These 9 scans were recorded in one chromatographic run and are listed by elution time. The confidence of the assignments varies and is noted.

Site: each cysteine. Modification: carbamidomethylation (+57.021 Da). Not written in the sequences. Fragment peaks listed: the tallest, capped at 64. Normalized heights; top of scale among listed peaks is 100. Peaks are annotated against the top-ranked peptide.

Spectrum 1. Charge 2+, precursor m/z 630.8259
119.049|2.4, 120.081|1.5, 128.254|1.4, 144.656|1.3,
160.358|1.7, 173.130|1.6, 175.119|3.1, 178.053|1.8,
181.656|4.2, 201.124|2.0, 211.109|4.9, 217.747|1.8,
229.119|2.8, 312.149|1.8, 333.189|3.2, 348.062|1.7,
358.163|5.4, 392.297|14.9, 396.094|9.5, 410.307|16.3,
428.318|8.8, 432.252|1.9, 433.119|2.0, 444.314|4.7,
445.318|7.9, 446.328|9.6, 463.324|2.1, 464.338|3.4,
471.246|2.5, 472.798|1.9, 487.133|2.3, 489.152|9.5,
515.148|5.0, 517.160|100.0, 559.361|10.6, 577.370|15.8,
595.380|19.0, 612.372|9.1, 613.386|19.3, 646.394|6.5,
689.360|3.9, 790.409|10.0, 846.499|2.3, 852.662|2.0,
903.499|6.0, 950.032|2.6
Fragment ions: 175.12: y1; 333.19: y3; 432.25: y4; 689.36: y6; 790.41: y7; 903.50: y8; 229.12: b2; 358.16: b3; 471.25: b4; 211.11: b2-H2O; 201.12: a2
Top candidate: (ac)-SVELTQEVSAR, highly likely, 90%

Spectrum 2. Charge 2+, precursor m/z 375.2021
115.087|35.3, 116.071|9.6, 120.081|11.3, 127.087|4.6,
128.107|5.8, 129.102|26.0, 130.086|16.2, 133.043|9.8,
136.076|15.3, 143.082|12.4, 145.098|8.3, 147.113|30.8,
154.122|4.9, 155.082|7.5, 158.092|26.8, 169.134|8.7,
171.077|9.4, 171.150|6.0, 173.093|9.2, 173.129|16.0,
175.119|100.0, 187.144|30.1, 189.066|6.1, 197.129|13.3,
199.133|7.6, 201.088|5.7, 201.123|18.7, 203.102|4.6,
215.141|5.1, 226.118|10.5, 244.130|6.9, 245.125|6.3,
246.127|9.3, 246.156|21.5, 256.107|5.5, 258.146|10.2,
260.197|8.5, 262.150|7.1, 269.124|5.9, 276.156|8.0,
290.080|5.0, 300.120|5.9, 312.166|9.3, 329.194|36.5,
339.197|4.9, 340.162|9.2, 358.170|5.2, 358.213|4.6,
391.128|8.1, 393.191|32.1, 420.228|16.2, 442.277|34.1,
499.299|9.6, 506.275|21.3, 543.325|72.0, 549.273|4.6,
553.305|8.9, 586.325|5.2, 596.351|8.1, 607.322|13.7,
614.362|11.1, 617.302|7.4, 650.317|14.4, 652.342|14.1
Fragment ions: 175.12: y1; 246.16: y2; 393.19: y3; 506.28: y4; 607.32: y5; 143.08: b2; 244.13: b3; 158.09: y1-NH3; 329.19: y3-CH4SO; 442.28: y4-CH4SO; 245.13: y4-NH3^2; 543.33: y5-CH4SO; 614.36: y6-CH4SO; 226.12: b3-H2O; 115.09: a2
Top candidate: AATLM(ox)AR, almost certain, 99%

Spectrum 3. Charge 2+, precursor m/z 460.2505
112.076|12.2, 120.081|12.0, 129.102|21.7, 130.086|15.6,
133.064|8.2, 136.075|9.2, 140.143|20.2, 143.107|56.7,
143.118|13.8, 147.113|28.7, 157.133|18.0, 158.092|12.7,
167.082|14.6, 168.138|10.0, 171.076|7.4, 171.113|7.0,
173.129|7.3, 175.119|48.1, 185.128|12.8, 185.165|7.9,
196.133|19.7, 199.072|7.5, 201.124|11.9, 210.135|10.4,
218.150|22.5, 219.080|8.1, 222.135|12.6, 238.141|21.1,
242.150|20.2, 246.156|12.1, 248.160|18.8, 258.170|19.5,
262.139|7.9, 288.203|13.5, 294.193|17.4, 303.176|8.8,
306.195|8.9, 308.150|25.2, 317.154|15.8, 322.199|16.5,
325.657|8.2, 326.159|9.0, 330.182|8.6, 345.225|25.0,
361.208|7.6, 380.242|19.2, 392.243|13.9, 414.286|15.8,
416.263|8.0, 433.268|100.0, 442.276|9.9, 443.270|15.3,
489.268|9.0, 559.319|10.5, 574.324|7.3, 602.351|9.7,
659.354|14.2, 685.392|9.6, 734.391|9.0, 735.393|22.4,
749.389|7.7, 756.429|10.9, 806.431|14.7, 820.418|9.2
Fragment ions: 147.11: y1; 262.14: y2; 361.21: y3; 489.27: y4; 602.35: y5; 749.39: y6; 820.42: y7; 171.11: b2; 129.10: y1-H2O; 130.09: y1-NH3; 685.39: y6-CH4SO; 756.43: y7-CH4SO; 143.12: a2
Top candidate: VAM(ox)IQVDK, highly likely, 90%

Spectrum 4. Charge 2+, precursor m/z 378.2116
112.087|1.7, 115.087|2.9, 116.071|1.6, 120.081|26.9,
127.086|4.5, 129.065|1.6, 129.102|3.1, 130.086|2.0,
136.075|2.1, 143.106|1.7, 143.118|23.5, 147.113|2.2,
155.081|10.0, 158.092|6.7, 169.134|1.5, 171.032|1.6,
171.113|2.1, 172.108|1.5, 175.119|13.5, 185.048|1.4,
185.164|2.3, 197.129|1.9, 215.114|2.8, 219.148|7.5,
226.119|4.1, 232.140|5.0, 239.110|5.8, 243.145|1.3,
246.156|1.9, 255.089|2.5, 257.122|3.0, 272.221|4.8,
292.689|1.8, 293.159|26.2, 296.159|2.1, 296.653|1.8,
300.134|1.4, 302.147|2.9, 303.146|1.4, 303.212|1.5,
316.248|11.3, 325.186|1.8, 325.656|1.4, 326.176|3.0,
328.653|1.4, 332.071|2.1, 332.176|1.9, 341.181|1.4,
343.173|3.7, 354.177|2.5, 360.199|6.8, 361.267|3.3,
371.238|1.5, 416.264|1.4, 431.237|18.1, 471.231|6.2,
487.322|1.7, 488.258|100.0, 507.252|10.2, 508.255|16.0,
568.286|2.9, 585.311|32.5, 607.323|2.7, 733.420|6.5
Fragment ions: 175.12: y1; 232.14: y2; 360.20: y3; 431.24: y4; 488.26: y5; 585.31: y6; 293.16: y6^2; 171.11: b2; 325.19: b4; 158.09: y1-NH3; 215.11: y2-NH3; 343.17: y3-NH3; 471.23: y5-NH3; 568.29: y6-NH3; 507.25: b6-NH3; 143.12: a2; 127.09: internal PG-CO; 129.07: internal GA; 155.08: internal PG; 226.12: internal PGA; 354.18: internal PGAQ; 112.09: imm. R-NH3
Top candidate: GLPGAQGR, almost certain, 99%

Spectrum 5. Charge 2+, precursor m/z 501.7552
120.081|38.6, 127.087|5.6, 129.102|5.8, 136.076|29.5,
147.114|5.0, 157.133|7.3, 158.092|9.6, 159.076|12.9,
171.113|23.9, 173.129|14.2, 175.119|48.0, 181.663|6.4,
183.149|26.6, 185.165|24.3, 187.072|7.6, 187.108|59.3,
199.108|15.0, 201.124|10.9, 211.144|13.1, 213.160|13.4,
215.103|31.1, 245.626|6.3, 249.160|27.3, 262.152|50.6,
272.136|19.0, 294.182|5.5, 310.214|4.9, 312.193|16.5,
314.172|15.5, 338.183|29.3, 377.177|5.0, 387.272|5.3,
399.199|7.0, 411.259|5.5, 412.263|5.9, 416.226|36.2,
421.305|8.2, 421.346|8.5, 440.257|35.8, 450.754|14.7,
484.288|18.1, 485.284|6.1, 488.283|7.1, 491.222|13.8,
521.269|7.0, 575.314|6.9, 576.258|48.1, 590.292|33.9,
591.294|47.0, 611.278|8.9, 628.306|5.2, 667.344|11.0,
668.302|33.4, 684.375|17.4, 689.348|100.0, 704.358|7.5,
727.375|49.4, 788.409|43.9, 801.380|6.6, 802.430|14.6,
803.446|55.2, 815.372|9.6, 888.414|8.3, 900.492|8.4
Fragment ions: 175.12: y1; 262.15: y2; 416.23: y4; 576.26: y5; 689.35: y6; 788.41: y7; 215.10: b2; 314.17: b3; 158.09: y1-NH3; 399.20: y4-NH3; 187.11: a2
Top candidate: DVVLCPGSR, almost certain, 99%
Probably mixed in: TPIVVNDSR/2 at m/z 500.77, with 199.11: b2; 312.19: b3; 377.18: y3; 411.26: b4; 491.22: y4; 590.29: y5

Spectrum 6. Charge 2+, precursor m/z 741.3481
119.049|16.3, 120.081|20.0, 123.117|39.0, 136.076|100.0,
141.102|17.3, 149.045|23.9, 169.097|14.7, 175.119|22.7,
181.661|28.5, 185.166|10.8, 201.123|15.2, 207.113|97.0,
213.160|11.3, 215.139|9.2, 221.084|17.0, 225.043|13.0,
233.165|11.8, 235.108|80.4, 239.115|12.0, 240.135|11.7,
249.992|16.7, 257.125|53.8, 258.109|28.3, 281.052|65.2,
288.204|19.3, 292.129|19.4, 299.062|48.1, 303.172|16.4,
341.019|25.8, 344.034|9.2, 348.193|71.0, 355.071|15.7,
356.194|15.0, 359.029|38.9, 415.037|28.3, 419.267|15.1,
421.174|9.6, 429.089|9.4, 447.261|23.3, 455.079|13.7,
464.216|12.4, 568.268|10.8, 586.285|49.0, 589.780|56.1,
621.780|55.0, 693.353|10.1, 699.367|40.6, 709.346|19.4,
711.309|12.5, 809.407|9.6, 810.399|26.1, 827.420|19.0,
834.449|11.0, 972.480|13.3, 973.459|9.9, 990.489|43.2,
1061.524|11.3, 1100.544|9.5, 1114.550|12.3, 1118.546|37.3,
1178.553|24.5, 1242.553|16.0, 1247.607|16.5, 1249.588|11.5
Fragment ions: 257.13: y2; 356.19: y3; 586.29: y5; 699.37: y6; 827.42: y7; 990.49: y8; 1061.52: y9; 1118.55: y10; 1247.61: y11; 235.11: b2; 421.17: b4; 239.12: y2-H2O; 568.27: y5-H2O; 809.41: y7-H2O; 810.40: y7-NH3; 972.48: y8-H2O; 973.46: y8-NH3; 1100.54: y10-H2O; 207.11: a2; 215.14: internal IT; 258.11: internal AEG; 292.13: internal YQ; 136.08: imm. Y
Top candidate: YAEGAYQITEVHT, almost certain, 99%

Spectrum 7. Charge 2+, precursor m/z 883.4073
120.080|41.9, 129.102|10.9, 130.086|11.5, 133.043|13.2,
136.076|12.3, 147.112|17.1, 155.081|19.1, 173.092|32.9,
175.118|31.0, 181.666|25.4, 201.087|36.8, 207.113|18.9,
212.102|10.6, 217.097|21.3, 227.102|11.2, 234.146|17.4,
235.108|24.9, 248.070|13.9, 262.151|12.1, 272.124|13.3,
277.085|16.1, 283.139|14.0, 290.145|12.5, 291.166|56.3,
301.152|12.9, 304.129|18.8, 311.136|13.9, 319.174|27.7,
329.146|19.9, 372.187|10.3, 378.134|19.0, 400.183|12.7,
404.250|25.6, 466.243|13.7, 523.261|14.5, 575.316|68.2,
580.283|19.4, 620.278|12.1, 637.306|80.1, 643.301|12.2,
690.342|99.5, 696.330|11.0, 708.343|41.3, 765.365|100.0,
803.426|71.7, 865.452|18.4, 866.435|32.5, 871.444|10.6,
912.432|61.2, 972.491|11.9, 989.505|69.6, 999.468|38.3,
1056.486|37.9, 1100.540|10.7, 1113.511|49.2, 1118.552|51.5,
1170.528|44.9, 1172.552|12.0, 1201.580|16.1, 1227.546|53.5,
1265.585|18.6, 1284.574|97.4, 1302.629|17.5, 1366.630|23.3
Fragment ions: 147.11: y1; 234.15: y2; 291.17: y3; 404.25: y4; 575.32: y6; 690.34: y7; 803.43: y8; 989.51: y9; 1118.55: y10; 1265.59: y11; 1366.63: y12; 201.09: b2; 272.12: b3; 329.15: b4; 400.18: b5; 129.10: y1-H2O; 130.09: y1-NH3; 1100.54: y10-H2O; 1201.58: y11-CH4SO; 1302.63: y12-CH4SO; 311.14: b4-H2O; 173.09: a2; 301.15: a4; 372.19: a5; 378.13: internal TM(ox)E
Top candidate: AEAGATM(ox)EWIDGNIGSK, almost certain, 99%
Probably mixed in: FSSCGGGGGSFGAGGGFGSR/2 at m/z 883.37, with 175.12: y1; 235.11: b2; 262.15: y2; 319.17: y3; 466.24: y4; 523.26: y5; 580.28: y6; 637.31: y7; 708.34: y8; 765.37: y9; 912.43: y10; 999.47: y11; 1056.49: y12; 1113.51: y13; 1170.53: y14; 1227.55: y15; 1284.57: y16

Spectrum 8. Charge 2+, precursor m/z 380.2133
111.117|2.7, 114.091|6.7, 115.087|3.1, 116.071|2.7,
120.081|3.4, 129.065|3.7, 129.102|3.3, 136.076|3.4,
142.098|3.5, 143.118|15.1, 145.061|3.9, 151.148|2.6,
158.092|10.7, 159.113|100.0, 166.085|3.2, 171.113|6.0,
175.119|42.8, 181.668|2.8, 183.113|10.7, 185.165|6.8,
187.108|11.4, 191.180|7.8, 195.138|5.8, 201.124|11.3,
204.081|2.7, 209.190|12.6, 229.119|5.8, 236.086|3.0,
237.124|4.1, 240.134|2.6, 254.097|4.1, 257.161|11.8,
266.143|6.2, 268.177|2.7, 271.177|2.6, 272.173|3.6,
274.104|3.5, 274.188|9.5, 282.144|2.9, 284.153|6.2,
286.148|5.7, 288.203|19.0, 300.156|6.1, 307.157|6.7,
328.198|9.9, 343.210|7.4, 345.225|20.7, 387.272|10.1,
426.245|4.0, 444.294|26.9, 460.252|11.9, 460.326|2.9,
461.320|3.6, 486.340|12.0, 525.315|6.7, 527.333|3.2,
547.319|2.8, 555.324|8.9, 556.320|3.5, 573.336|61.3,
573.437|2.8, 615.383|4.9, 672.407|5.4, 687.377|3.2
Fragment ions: 175.12: y1; 343.21: y3; 171.11: b2; 158.09: y1-NH3; 426.25: y4-CH4SO; 525.32: y5-CH4SO; 143.12: a2
Top candidate: GIVM(ox)PAR, about even, 40%; alternatively AGAVGDLR selected as M+1, less likely, 15%

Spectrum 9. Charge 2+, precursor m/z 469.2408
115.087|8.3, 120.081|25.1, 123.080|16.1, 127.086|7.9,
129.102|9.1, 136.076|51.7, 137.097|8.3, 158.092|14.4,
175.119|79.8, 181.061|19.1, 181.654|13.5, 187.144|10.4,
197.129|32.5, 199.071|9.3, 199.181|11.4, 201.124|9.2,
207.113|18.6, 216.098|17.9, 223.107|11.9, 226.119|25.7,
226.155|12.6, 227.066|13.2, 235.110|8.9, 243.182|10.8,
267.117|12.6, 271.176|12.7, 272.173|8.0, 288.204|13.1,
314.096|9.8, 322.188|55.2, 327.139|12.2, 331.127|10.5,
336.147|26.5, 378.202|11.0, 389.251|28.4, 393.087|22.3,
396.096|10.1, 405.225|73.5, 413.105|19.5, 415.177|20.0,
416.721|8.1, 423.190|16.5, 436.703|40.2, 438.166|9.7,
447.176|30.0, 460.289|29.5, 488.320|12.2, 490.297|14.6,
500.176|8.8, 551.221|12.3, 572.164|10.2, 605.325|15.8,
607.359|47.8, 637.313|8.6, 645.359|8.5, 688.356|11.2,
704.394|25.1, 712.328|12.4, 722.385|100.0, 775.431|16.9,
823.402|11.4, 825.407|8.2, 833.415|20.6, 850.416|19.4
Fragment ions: 175.12: y1; 288.20: y2; 389.25: y3; 460.29: y4; 607.36: y5; 722.39: y6; 216.10: b2; 331.13: b3; 158.09: y1-NH3; 271.18: y2-NH3; 833.42: y7-NH3; 416.72: y7-H2O^2; 199.07: b2-NH3; 314.10: b3-NH3; 120.08: imm. F
Top candidate: SQDFATLR, almost certain, 99%

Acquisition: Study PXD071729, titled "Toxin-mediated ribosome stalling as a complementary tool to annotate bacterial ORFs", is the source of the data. The origin of the sample is Mycobacterium tuberculosis H37Rv. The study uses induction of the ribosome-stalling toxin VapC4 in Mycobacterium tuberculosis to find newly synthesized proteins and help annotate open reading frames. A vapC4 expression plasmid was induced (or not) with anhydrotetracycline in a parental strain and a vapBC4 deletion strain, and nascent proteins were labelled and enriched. Proteolytic enzyme: trypsin. Data were collected on Orbitrap Eclipse.